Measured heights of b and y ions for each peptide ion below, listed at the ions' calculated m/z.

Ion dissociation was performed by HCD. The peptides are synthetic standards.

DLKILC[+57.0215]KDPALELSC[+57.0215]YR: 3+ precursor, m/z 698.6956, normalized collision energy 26
<peaks>
175.119 ... 6 y1
229.118 ... 6 b2
357.213 ... 19 b3
470.297 ... 44 b4
493.771 ... 69 b8^2
498.213 ... 19 y3
554.776 ... 94 y9^2
577.816 ... 56 b10^2
583.381 ... 25 b5
585.245 ... 88 y4
634.358 ... 62 b11^2
676.337 ... 19 y11^2
698.879 ... 100 b12^2
743.412 ... 12 b6
755.421 ... 38 b13^2
756.353 ... 31 y12^2
798.937 ... 6 b14^2
812.895 ... 75 y13^2
827.372 ... 94 y6
869.437 ... 69 y14^2
871.507 ... 6 b7
933.484 ... 19 y15^2
940.456 ... 56 y7
986.534 ... 31 b8
1011.493 ... 6 y8
1108.546 ... 38 y9
</peaks>

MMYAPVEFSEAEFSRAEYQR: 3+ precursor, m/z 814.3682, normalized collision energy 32
<peaks>
175.119 ... 6 y1
263.088 ... 27 b2
303.178 ... 1 y2
426.152 ... 18 b3
466.241 ... 4 y3
595.283 ... 2 y4
628.805 ... 7 y10^2
693.326 ... 2 y11^2
736.842 ... 6 y12^2
810.376 ... 14 y13^2
874.897 ... 20 y14^2
924.432 ... 11 y15^2
972.958 ... 100 y16^2
1008.477 ... 30 y17^2
1056.522 ... 1 y8
1090.008 ... 41 y18^2
1155.528 ... 3 y19^2
1256.602 ... 2 y10
</peaks>

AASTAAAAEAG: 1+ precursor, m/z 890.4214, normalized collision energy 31
<peaks>
143.081 ... 29 b2
402.198 ... 51 b5
473.235 ... 98 b6
544.273 ... 100 b7
615.310 ... 39 b8
744.352 ... 39 b9
</peaks>

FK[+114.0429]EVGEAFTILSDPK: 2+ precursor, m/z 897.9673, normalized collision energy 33
<peaks>
147.113 ... 11 y1
244.166 ... 100 y2
359.193 ... 3 y3
390.214 ... 22 b2
446.225 ... 11 y4
519.256 ... 32 b3
559.309 ... 14 y5
618.325 ... 11 b4
672.393 ... 7 y6
773.440 ... 10 y7
804.389 ... 3 b6
875.426 ... 7 b7
920.509 ... 8 y8
991.546 ... 14 y9
1022.494 ... 3 b8
1120.589 ... 7 y10
1123.542 ... 4 b9
1177.610 ... 49 y11
1276.678 ... 25 y12
1405.721 ... 33 y13
1551.769 ... 4 b13
</peaks>

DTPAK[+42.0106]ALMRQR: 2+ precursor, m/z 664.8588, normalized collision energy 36
<peaks>
175.119 ... 20 y1
217.082 ... 6 b2
303.178 ... 7 y2
314.135 ... 2 b3
385.172 ... 1 b4
387.724 ... 2 y6^2
472.777 ... 5 y7^2
508.295 ... 3 y8^2
556.821 ... 77 y9^2
590.319 ... 6 y4
607.345 ... 100 y10^2
703.403 ... 4 y5
774.440 ... 8 y6
944.546 ... 5 y7
1015.583 ... 1 y8
1026.540 ... 6 b9
1112.636 ... 5 y9
1154.599 ... 2 b10
</peaks>